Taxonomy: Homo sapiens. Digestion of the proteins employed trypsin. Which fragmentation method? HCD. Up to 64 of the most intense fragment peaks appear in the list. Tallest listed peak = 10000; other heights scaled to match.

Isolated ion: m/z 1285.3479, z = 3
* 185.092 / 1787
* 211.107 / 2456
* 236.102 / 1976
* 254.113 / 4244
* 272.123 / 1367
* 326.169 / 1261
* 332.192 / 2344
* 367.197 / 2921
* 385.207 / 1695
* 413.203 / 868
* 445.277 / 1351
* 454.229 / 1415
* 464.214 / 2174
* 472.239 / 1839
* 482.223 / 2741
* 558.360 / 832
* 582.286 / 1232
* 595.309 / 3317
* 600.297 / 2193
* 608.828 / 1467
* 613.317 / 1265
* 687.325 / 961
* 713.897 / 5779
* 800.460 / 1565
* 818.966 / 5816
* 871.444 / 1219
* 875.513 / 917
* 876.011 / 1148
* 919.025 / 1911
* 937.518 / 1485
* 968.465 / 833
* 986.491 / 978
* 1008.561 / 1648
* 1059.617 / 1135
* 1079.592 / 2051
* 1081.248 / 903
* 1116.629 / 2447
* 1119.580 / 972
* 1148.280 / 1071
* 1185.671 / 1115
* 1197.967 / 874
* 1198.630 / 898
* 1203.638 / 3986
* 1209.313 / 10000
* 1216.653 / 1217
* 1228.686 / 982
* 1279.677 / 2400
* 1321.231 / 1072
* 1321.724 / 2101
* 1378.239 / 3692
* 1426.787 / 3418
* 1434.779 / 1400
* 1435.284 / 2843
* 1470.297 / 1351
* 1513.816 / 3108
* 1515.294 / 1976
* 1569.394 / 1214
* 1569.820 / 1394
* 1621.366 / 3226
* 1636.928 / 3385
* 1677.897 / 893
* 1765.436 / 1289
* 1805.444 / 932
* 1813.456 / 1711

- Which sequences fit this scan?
  (+42.01)-SVPSSLSQSAINANSHGGPALSLPLPLHAAHNQLLNAK
Certainty: very high

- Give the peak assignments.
  185.09 internal PS; 211.11 b2-H2O; 254.11 internal PSS-H2O; 272.12 internal PSS; 326.17 b3; 332.19 y3; 385.21 a4; 413.20 b4; 445.28 y4; 472.24 internal PSSLS; 482.22 b5-H2O; 558.36 y5; 595.31 b6-H2O; 600.30 internal PSSLSQ; 608.83 y11(2+); 613.32 b6; 713.90 y13(2+); 800.46 y7; 818.97 y15(2+); 875.51 y16(2+); 876.01 y16(2+) M+1; 919.03 y17(2+); 937.52 y8; 968.47 b10-H2O; 1008.56 y9; 1059.62 y20(2+); 1079.59 y10; 1116.63 y22(2+); 1209.31 y36(3+); 1216.65 y11; 1228.69 y24(2+); 1279.68 precursor-NH3(3+); 1321.23 y26(2+); 1321.72 y26(2+) M+1; 1378.24 y27(2+); 1426.79 y13; 1434.78 y28(2+); 1435.28 y28(2+) M+1; 1470.30 y29(2+); 1513.82 y30(2+); 1621.37 y32(2+); 1636.93 y15; 1677.90 y33(2+); 1813.46 y36(2+)